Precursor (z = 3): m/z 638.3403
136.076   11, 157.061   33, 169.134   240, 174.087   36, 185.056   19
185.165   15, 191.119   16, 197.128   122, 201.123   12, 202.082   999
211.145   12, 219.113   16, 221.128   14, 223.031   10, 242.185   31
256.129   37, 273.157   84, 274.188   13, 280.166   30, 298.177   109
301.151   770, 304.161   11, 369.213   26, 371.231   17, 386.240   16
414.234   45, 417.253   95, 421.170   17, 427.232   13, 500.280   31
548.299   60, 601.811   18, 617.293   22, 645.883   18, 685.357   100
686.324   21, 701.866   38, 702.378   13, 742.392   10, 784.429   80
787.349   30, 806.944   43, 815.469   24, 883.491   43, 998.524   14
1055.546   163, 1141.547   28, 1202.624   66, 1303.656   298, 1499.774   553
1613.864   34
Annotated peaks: y4 417.25, y5 548.30, y6 685.36, y7 784.43, y8 883.49, y9 998.52, y10 1055.55, y11 1202.62, y11^2+ 601.81, y12 1303.66, y13^2+ 701.87, y14 1499.77, y15^2+ 806.94, b2 202.08, b3 301.15, b4 414.23, b2-17 185.06, a2 174.09, a3 273.16, a4 386.24, int PV-28 169.13, int PV 197.13, int VT 201.12, int IP 211.15, int PVT-18 280.17, int PVT 298.18, int TFGD 421.17, int PVTFGD 617.29
Match: SNVIPVTFGDVVHMGGRK (99%)
Modified residues: none | Theoretical neutral mass: 1911.9989 Da | Precursor mass error: +0.1 ppm | Intensity explained: 90% | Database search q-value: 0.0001 | Source protein: Isopentenyl phosphate kinase (NVIE_008070, A0A060HED0) | Residues: 127-144 | Protein's organism: Nitrososphaera viennensis | Neutral mass: 1911.999 Da | Residues the ladder does not order: S1-N2, G15-K18

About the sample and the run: The sample is from Nitrososphaera viennensis EN76. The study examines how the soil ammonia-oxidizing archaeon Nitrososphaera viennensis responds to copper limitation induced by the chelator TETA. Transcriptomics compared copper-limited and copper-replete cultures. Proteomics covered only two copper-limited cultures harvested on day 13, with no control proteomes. Experimental condition: strain: EN76; material: cells; treatment: copper limitation (TETA chelator); time: 13 days; extract: TRIzol protein extract. The proteins had been digested by trypsin. Spectra from Q Exactive Plus. Fragment m/z values are singly charged equivalents where a charge could be assigned, and as recorded otherwise.